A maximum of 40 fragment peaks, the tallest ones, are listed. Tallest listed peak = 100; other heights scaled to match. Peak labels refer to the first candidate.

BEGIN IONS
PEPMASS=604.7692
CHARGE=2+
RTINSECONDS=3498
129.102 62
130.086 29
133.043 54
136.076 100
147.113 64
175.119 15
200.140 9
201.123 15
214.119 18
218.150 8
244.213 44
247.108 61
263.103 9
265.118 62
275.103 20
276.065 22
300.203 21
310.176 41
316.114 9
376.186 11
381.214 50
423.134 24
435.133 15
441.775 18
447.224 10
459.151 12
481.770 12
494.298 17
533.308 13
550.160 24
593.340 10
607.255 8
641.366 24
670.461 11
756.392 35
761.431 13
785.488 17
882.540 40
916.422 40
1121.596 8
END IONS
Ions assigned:
- y1, 147.113
- y2, 310.176
- y3, 381.214
- y4, 494.298
- y5, 641.366
- y6, 756.392
- y7, 916.422
- y1-H2O, 129.102
- y1-NH3, 130.086
- b2-H2O, 275.103
- b3-H2O, 435.133
- b4-H2O, 550.160
- a2, 265.118
- internal DF, 263.103
- internal C(cam)D, 276.065
- internal DFI, 376.186
- internal C(cam)DF, 423.134
- internal DFIA, 447.224
- imm C(cam), 133.043
- imm Y, 136.076
Match: EYC(cam)DFIAYK [0.99]
Error: +1.6 ppm
Matched intensity: 66%
Bond coverage: 7 of 8
Measured neutral mass: 1207.524 Da

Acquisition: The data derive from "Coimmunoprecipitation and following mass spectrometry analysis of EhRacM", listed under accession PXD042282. Source organism: Entamoeba histolytica HM-1:IMSS. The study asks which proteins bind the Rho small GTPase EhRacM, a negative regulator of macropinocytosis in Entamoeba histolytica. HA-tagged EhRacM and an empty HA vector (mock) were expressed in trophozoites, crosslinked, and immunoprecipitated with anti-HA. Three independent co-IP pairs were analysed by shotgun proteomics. Sample details: strain: HM-1:IMSS; material: trophozoites; genotype: HA-EhRacM overexpression; treatment: DSP crosslinking; medium: BIS medium; extract: anti-HA co-immunoprecipitation eluate. Protein cleavage by trypsin. The mass spectrometer used for acquisition was Orbitrap Fusion Lumos.